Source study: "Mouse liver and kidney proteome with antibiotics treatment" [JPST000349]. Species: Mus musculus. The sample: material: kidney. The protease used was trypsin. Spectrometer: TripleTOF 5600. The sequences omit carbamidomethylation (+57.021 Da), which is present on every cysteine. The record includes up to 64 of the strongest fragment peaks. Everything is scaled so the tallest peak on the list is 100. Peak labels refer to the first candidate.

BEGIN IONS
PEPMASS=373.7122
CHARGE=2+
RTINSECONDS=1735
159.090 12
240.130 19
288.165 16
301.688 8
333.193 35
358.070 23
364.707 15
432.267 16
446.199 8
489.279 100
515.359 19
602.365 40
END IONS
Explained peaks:
- 489.279: y4
- 602.365: y5
- 333.193: y2
- 240.130: b3-18
- 432.267: y3
- 364.707: precursor-18(2+)
- 159.090: immonium W
- 301.688: y5(2+)
Candidate: GSIGVWK
How sure: very high, 99%
Modifications: none | Mass error: -3.2 ppm | Intensity explained: 79% | Measured neutral mass: 745.410 Da